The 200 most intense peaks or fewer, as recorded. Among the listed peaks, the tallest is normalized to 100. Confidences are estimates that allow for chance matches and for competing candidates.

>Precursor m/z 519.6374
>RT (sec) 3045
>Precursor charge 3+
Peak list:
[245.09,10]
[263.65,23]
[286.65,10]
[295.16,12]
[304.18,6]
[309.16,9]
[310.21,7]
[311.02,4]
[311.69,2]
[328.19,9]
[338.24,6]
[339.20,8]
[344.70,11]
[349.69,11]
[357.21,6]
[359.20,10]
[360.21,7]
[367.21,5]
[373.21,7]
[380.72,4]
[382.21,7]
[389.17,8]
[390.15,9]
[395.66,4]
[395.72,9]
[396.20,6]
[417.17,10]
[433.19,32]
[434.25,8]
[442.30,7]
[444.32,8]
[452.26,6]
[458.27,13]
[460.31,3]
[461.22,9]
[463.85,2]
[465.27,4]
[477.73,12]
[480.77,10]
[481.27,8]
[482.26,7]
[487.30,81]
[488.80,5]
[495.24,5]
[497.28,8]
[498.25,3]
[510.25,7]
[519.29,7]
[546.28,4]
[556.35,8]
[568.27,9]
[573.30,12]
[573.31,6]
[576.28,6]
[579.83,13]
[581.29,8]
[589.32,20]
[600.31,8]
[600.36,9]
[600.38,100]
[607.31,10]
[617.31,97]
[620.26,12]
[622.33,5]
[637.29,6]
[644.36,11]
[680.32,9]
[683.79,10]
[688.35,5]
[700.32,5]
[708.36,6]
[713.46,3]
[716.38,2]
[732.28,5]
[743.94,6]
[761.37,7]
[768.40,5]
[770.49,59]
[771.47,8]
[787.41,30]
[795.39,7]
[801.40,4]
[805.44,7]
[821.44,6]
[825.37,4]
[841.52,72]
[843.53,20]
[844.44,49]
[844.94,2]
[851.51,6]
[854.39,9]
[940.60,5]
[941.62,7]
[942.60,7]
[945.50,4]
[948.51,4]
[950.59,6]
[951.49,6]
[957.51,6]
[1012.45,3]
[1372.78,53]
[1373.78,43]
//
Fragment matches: y4 487.30 | y5 600.38 | y6 713.46 | y7 770.49 | y8 841.52 | y9 940.60 | y13 1372.78 | b6 617.31 | b6^2 309.16 | b7 716.38 | b8 787.41 | b9 844.44 | b10 957.51 | b3-18 304.18 | b7-18^2 349.69 | a6 589.32 | internal-HGTH 433.19 | y13 13C 1373.78
Possible identities:
1. ALHGTHVAGIIAQIR (0.99)
Modifications: none
Theoretical neutral mass: 1555.8947 Da
Precursor mass error: -2.8 ppm
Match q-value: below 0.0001

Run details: The sample is from Flavobacterium johnsoniae. Conditions of this sample: medium: CYE medium. The digest was prepared with trypsin. The experiment used timsTOF Pro as its mass spectrometer.